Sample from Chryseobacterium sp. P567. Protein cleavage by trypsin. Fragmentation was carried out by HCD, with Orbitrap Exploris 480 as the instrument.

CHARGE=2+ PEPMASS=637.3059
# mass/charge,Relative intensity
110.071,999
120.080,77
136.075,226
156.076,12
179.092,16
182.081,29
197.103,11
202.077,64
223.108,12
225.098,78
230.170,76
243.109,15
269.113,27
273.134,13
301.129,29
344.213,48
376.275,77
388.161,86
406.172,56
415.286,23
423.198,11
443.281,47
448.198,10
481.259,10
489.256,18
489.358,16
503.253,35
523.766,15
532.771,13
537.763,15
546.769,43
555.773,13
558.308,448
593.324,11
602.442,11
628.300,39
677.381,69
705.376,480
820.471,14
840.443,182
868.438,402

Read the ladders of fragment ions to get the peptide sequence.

With m/z 637.3059 and charge 2+, the precursor has a neutral mass of 1272.597 Da.

y ions read from the C-terminal end; the starting point is water plus a proton (19.018):
y1 182.081: +163.063 = Y
y2 269.113: +87.032 = S
y3 406.172: +137.059 = H
Going from the last y ion to the whole peptide (MH+): 867.43 = a gap (residues unknown)

b ions read from the N-terminal end; the starting point is a proton (1.007):
b1 344.213: +343.206 = N with the terminal +229.16
b2 443.281: +99.068 = V
b3 558.308: +115.027 = D
b4 705.376: +147.068 = F
b5 868.438: +163.062 = Y
MH+ less water exceeds the last b ion by 387.16, corresponding to a gap (residues unknown)

[TMT6plex]-NVDFYHSY matches; calculated mass 1272.598 Da.

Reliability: 99%
Assignments: 182.081 -> y1; 269.113 -> y2; 406.172 -> y3; 344.213 -> b1; 443.281 -> b2; 558.308 -> b3; 705.376 -> b4; 868.438 -> b5; 503.253 -> b6^2+; 546.769 -> b7^2+; 388.161 -> y3-18; 537.763 -> b7-18^2+; 415.286 -> a2; 677.381 -> a4; 840.443 -> a5; 628.300 -> parent-18^2+; 197.103 -> internal HS-28; 225.098 -> internal HS; 273.134 -> internal YH-28; 301.129 -> internal YH; 448.198 -> internal FYH; 110.071 -> immonium H; 120.080 -> immonium F; 136.075 -> immonium Y; 230.170 -> whole tag